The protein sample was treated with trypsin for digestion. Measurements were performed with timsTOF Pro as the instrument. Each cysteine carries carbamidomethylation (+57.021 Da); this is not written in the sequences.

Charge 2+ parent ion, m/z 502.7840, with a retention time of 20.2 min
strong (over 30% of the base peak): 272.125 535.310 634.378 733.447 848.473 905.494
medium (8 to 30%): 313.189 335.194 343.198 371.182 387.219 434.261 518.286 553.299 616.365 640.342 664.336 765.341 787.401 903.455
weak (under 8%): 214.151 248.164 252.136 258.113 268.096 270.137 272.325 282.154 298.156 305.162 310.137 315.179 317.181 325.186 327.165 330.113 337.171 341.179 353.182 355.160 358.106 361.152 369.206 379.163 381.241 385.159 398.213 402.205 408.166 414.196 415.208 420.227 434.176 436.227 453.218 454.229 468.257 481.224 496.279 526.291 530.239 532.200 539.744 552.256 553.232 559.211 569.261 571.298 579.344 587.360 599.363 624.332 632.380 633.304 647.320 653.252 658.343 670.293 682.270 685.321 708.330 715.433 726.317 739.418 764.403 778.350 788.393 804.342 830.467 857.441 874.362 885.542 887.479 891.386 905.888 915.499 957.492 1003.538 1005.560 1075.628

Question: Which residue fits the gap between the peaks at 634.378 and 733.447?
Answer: Difference 99.069, in line with valine (V) (residue mass 99.068).

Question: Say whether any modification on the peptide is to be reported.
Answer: No modification to report.

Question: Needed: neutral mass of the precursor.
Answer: Neutral mass: 1003.553 Da; formula: (m/z − 1.00728) × 2.

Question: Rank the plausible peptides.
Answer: VGDVVTVSTK
Confidence in the match: 99%

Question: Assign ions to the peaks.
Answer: y2 = 248.164, y3 = 335.194, y4 = 434.261, y5 = 535.310, y6 = 634.378, y7 = 733.447, y8 = 848.473, y9 = 905.494, b3 = 272.125, y3-H2O = 317.181, y5-NH3 = 518.286, y6-H2O = 616.365, y7-H2O = 715.433, y8-H2O = 830.467, y9-H2O = 887.479, b4-H2O = 353.182, b6-H2O = 553.299

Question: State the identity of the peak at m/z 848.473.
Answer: m/z 848.473 is y8: the last 8 residues (DVVTVSTK), charge 1+.

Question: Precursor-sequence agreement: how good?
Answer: Calculated m/z 502.7848 implies an error of -1.5 ppm.